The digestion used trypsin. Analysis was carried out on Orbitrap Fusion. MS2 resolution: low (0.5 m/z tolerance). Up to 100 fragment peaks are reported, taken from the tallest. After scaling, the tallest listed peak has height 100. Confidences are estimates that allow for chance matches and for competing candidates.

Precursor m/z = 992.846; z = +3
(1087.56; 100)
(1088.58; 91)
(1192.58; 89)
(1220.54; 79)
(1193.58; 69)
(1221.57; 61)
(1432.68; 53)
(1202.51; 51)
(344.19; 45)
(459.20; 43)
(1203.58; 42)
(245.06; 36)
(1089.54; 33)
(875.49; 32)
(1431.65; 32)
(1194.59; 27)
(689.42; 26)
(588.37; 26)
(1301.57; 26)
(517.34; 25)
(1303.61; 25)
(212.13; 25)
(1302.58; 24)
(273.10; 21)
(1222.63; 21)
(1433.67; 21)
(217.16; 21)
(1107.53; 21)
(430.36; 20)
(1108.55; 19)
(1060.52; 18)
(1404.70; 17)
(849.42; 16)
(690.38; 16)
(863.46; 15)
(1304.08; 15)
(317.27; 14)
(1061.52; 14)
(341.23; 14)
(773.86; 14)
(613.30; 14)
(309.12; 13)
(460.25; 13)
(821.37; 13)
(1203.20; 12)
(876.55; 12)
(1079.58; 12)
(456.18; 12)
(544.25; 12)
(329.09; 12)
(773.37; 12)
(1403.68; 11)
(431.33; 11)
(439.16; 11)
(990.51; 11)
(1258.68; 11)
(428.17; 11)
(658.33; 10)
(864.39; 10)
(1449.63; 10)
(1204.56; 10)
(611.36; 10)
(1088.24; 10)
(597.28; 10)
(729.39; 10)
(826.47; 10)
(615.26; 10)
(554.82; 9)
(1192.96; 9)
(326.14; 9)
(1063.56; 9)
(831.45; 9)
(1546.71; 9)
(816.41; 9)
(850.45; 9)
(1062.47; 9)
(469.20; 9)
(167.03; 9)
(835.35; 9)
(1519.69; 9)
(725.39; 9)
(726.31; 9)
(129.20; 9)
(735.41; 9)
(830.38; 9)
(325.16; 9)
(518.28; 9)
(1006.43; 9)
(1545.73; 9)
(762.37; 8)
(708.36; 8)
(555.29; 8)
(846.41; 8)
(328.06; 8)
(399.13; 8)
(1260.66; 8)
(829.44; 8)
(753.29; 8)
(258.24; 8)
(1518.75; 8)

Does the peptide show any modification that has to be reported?
The answer is no.

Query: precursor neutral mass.
By the relation M = (m/z − 1.00728) × 3, M is 2975.516 Da.

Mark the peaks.
317.27 (y3), 430.36 (y4), 517.34 (y5), 588.37 (y6), 689.42 (y7), 875.49 (y8), 990.51 (y9), 1087.56 (y10), 544.25 (y10++), 1202.51 (y11), 1301.57 (y12), 1545.73 (y14), 773.86 (y14++), 830.38 (y15++), 1303.61 (y23++), 273.10 (b4), 459.20 (b6), 863.46 (b9), 1107.53 (b11), 1220.54 (b12), 1431.65 (b14), 846.41 (b9-NH3), 829.44 (b16-H2O++), 344.19 (a5), 1079.58 (a11), 460.25 (b6 M+1), 518.28 (y5 M+1), 690.38 (y7 M+1), 864.39 (b9 M+1), 876.55 (y8 M+1), 1221.57 (b12 M+1), 1302.58 (y12 M+1), 1546.71 (y14 M+1)

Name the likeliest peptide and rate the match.
TGGGVSFTRPFIPNPFVDPDWTASLGLK 0.99

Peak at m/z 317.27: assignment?
Ion y3 is the peak at m/z 317.27: the last 3 residues (GLK), charge 1+.